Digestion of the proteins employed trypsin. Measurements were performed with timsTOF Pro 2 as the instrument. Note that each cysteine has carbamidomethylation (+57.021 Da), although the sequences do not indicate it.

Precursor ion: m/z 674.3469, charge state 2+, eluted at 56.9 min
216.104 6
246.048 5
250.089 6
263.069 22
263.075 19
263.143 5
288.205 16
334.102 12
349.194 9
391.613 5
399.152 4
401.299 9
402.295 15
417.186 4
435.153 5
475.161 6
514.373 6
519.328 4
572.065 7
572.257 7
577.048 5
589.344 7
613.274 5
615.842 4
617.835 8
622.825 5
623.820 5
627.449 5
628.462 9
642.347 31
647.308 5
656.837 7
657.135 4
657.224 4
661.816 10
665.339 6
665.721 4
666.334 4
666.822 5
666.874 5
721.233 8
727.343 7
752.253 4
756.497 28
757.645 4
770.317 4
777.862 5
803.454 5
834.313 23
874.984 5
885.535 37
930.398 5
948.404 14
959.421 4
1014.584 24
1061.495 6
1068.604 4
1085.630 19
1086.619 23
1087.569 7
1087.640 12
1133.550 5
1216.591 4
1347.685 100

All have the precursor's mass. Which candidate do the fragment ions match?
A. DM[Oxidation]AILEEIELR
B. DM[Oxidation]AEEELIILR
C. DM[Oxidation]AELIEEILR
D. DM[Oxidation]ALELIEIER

Option B, DM[Oxidation]AEEELIILR.

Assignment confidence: 0.99
Assigned peaks:
263.069,b2
288.205,y2
334.102,b3
399.152,b4-64
514.373,y4
627.449,y5
642.347,p-64^2
665.339,p-18^2
721.233,b6
756.497,y6
770.317,b7-64
834.313,b7
885.535,y7
1014.584,y8
1068.604,y9-17
1085.630,y9
1347.685,p